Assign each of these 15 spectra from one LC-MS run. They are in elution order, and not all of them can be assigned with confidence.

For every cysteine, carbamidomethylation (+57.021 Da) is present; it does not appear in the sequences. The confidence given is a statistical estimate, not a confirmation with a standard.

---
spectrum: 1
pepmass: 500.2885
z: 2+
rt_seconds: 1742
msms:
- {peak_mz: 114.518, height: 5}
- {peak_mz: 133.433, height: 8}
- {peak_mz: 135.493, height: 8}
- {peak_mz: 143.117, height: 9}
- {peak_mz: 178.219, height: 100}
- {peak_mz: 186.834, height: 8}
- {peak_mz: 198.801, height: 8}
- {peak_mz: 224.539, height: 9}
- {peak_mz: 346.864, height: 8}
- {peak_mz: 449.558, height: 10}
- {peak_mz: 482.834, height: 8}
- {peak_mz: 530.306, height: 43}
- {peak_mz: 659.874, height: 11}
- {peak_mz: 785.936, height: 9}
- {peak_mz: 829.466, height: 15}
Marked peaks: 530.306 is y5 | 829.466 is y8 | 143.117 is a2
Peptide matches:
1. LGDALARAGR (prob. 50%)
Neutral mass: 998.562 Da

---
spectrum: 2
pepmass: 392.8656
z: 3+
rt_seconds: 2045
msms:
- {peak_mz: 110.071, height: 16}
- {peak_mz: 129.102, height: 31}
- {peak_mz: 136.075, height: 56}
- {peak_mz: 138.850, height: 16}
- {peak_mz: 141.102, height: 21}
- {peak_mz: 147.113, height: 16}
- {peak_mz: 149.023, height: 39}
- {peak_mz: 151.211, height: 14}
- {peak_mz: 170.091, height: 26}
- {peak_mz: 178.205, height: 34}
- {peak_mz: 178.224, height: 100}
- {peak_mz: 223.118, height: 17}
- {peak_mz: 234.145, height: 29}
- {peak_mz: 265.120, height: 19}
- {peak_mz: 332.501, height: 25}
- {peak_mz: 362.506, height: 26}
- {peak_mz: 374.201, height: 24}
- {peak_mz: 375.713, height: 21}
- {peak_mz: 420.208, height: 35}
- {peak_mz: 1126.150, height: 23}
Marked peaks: no assignments
Peptide matches: no reliable match
Neutral mass: 1175.575 Da

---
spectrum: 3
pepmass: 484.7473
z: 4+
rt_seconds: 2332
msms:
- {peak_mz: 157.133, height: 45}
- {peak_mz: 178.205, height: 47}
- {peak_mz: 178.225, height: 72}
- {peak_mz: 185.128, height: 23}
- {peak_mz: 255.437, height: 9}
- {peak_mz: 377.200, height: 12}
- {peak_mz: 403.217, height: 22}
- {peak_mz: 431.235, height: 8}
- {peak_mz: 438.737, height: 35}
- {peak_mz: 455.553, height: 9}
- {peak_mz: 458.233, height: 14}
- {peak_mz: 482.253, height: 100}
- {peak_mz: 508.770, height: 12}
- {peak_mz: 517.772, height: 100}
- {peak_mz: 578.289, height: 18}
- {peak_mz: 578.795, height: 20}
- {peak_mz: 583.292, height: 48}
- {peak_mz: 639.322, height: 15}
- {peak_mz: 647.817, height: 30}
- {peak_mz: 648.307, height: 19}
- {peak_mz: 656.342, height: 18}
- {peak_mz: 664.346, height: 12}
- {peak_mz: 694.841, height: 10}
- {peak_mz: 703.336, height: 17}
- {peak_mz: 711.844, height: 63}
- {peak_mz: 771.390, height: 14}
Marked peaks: no assignments
Peptide matches: none found
Neutral mass: 1934.960 Da

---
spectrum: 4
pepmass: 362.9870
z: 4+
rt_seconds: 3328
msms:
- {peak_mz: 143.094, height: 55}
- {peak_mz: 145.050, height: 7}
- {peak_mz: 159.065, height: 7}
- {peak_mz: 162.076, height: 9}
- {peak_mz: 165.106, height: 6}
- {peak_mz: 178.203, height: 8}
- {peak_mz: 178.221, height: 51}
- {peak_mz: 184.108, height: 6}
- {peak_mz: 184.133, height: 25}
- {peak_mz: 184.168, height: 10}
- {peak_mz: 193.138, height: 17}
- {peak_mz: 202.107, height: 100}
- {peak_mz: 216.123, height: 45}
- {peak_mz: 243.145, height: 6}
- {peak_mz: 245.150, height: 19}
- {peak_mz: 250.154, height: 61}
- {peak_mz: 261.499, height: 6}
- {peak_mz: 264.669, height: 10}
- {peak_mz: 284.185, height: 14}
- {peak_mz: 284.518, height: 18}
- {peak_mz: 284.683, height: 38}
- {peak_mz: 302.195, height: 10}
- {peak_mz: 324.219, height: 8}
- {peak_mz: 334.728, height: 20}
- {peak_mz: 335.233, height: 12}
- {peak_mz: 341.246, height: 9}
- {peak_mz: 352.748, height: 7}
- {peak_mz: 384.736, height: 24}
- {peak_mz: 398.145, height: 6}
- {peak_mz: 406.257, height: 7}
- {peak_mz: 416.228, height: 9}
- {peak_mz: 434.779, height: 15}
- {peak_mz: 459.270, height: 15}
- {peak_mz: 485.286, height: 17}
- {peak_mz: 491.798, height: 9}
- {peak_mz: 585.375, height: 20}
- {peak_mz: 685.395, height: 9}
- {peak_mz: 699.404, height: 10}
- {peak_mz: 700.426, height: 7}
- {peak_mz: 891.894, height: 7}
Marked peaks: no assignments
Peptide matches: not identified
Neutral mass: 1447.919 Da

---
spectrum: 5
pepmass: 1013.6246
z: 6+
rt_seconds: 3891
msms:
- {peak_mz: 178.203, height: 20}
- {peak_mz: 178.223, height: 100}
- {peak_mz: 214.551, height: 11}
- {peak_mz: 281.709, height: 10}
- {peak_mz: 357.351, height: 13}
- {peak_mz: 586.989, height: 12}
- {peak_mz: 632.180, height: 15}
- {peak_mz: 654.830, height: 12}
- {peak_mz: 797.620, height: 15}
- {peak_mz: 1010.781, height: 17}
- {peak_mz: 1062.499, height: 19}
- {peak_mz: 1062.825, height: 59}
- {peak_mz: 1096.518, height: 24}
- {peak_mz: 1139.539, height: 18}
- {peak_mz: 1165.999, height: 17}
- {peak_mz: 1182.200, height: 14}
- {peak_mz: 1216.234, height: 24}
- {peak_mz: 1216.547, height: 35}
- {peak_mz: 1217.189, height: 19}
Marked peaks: no assignments
Peptide matches: unknown
Neutral mass: 6075.704 Da

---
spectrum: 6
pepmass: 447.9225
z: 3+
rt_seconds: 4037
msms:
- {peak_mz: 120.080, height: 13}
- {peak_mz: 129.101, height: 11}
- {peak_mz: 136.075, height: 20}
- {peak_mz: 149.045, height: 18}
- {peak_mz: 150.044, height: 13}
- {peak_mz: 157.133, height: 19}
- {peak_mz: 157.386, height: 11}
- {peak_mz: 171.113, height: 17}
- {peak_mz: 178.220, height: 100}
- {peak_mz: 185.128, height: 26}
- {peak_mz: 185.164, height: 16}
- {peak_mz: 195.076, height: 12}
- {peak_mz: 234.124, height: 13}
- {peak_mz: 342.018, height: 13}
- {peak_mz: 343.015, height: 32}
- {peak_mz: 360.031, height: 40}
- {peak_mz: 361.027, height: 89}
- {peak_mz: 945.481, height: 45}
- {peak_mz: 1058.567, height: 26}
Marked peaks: 945.481 is y8 | 1058.567 is y9 | 185.128 is b2 | 129.101 is y1-H2O | 157.133 is a2
Peptide matches:
1. LAVLSSSLTHWK (prob. 90%)
Neutral mass: 1340.746 Da

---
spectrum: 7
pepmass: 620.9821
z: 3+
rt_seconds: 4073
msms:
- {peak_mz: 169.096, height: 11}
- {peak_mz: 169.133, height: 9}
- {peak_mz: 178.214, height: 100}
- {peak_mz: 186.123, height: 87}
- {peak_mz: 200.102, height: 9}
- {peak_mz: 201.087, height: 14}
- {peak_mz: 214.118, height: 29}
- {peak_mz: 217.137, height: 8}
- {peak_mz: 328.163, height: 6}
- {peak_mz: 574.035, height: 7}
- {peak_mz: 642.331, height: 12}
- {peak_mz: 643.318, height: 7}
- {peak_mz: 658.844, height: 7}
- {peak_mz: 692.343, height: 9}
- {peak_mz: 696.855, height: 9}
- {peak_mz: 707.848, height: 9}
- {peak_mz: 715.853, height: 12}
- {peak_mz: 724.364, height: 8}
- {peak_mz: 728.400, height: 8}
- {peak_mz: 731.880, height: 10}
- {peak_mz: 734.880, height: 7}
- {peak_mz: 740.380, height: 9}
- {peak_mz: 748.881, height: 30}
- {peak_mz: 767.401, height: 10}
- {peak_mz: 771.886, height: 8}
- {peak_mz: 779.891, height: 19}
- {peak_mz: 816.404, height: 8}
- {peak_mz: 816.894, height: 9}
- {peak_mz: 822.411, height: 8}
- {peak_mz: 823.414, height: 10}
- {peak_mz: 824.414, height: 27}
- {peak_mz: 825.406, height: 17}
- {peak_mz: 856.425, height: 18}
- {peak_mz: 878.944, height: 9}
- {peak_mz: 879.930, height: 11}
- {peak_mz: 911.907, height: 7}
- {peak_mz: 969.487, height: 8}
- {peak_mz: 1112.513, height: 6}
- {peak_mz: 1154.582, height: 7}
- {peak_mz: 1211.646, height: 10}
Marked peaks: no assignments
Peptide matches: no confident match
Neutral mass: 1859.924 Da

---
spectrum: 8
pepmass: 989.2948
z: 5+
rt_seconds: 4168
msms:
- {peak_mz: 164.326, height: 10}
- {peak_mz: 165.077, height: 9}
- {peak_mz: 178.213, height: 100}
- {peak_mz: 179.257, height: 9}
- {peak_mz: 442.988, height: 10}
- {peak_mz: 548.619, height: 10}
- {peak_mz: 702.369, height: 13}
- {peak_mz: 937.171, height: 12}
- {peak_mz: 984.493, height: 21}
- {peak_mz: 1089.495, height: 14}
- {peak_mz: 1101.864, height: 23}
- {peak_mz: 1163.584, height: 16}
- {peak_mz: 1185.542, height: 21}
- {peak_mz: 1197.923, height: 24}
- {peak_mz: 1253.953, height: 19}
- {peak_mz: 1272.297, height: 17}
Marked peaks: no assignments
Peptide matches: none found
Neutral mass: 4941.438 Da

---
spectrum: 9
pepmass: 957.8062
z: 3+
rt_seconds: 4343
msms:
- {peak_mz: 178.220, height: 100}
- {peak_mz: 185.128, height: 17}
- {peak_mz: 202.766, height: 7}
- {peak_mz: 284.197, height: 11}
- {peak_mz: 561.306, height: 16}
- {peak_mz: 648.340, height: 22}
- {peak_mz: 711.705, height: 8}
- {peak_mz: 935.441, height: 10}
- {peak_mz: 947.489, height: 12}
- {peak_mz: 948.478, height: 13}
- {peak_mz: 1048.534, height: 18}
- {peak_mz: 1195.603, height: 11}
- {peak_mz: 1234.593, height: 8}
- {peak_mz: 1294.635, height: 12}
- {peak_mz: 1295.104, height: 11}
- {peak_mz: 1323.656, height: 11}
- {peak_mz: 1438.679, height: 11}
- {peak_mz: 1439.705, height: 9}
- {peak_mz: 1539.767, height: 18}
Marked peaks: no assignments
Peptide matches: no reliable match
Neutral mass: 2870.397 Da

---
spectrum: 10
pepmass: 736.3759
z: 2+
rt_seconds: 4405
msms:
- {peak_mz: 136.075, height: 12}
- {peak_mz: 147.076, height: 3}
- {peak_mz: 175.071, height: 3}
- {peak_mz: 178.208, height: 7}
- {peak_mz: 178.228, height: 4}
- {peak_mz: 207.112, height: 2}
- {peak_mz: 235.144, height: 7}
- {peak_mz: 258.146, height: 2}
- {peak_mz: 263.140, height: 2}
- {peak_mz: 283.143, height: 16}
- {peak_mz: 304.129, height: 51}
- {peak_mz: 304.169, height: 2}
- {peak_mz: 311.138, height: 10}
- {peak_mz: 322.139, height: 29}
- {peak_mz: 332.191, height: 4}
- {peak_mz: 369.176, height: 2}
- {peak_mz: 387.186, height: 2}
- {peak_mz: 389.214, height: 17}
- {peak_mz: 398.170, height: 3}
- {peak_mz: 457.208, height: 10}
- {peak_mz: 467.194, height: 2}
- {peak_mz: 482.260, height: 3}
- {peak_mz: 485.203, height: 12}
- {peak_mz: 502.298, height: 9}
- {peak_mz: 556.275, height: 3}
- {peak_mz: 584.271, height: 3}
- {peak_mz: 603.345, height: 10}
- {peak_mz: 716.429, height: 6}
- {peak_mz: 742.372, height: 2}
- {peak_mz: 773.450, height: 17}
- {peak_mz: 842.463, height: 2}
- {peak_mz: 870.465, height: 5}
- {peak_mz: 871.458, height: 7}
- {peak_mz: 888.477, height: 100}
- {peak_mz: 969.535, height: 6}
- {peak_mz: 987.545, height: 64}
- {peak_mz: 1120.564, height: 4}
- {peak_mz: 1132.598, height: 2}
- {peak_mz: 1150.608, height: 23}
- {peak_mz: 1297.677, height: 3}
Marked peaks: no assignments
Peptide matches: no peptide assigned
Neutral mass: 1470.737 Da

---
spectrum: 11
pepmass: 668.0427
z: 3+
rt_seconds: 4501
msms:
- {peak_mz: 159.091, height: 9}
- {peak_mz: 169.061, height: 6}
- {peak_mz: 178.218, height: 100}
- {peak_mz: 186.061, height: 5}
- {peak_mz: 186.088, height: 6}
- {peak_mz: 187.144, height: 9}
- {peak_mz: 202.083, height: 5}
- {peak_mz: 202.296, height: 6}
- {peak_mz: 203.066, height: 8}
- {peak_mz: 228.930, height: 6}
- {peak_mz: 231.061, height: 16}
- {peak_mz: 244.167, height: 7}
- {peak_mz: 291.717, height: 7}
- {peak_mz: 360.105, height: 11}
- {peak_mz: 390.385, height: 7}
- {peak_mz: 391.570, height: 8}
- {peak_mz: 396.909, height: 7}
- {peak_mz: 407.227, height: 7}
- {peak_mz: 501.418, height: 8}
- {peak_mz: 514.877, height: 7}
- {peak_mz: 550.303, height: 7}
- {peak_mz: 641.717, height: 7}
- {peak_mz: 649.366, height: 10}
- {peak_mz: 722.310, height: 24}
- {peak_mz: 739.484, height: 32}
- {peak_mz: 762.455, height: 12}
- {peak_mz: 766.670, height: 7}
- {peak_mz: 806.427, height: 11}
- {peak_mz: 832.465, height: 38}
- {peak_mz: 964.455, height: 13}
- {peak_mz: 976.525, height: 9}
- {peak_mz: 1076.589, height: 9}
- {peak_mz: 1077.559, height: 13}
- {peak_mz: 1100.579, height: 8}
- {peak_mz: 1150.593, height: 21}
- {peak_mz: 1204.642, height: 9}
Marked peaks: no assignments
Peptide matches: unidentified
Neutral mass: 2001.106 Da

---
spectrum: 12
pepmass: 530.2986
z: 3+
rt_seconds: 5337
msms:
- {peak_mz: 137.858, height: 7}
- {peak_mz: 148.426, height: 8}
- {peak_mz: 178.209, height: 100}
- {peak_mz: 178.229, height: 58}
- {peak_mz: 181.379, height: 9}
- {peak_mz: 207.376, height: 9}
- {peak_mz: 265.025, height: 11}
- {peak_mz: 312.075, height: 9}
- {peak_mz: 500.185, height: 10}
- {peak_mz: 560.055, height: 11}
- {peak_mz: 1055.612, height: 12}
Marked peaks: no assignments
Peptide matches: no peptide assigned
Neutral mass: 1587.874 Da

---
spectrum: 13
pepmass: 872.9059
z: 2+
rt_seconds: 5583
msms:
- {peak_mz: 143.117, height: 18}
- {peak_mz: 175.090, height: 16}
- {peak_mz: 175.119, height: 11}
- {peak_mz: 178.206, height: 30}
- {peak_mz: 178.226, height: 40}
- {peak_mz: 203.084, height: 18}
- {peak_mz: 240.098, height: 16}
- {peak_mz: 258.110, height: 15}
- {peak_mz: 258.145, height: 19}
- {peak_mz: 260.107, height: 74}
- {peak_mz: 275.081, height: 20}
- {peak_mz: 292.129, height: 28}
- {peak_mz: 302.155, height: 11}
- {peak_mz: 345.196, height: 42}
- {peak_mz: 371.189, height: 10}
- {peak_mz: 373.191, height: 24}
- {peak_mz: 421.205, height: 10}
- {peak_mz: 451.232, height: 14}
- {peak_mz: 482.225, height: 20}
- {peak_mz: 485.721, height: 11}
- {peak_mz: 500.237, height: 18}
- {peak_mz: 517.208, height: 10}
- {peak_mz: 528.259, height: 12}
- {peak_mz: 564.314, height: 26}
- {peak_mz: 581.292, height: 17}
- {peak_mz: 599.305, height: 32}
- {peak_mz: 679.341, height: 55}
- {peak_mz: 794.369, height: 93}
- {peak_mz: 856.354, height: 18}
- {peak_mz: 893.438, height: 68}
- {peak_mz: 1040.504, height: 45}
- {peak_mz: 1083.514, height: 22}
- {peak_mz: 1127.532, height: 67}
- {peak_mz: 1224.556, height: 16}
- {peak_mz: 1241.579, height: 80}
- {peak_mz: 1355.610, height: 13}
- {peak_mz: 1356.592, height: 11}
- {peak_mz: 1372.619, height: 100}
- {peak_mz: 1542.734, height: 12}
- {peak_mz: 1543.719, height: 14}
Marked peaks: no assignments
Peptide matches: no confident match
Neutral mass: 1743.797 Da

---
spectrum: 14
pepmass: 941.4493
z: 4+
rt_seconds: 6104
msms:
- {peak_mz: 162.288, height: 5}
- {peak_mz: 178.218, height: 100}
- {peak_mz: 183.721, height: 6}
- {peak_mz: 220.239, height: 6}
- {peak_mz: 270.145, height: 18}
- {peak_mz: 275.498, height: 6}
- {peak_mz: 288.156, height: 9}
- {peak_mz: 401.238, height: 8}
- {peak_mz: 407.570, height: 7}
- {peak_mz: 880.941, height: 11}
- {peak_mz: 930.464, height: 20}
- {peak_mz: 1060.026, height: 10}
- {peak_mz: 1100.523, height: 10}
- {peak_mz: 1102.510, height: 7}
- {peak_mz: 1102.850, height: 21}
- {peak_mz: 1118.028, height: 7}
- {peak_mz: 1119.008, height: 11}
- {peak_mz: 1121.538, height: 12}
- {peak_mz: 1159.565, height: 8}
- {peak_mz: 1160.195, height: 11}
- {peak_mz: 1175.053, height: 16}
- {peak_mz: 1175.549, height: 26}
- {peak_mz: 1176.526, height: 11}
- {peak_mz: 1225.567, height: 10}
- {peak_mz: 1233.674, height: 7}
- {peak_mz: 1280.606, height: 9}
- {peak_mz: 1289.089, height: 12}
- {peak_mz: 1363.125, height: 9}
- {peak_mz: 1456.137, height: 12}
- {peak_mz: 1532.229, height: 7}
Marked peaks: 880.941 is y13^2 | 930.464 is y14^2 | 1060.026 is y16^2 | 1175.053 is y18^2 | 1102.510 is y26^3 | 1121.538 is y27^3 | 288.156 is b3 | 401.238 is b4 | 270.145 is b3-H2O | 1102.850 is y26^3 M+1 | 1175.549 is y18^2 M+1
Peptide matches:
1. STVIGPGELWM(ox)QVDDCVVAQNMHELFLEK(gg)MR (prob. 60%)
Neutral mass: 3761.768 Da

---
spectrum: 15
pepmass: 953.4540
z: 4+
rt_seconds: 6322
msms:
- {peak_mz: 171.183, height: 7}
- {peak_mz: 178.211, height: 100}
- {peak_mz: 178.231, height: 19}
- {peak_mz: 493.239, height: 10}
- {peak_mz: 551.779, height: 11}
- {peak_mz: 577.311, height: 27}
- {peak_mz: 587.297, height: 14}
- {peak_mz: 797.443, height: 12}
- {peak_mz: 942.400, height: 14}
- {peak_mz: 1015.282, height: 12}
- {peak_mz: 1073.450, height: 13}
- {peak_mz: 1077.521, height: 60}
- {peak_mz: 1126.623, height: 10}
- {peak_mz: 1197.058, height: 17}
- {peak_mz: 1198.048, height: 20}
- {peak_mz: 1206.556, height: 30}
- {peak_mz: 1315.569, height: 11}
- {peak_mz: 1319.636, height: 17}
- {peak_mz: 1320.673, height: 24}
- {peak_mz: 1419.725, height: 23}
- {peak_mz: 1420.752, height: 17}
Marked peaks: no assignments
Peptide matches: unidentified
Neutral mass: 3809.787 Da

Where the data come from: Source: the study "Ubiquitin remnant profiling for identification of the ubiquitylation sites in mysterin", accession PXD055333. Organism of origin: Homo sapiens. Sample details: strain: HEK293T; material: cells; genotype: mysterin RING finger and ATPase mutant (H4014N/K2426A/K2775A) overexpression; extract: K-ε-GG ubiquitin remnant peptide enrichment. Digestion protease: trypsin. The measurements used Orbitrap Fusion Lumos as the mass spectrometer and HCD for fragmentation.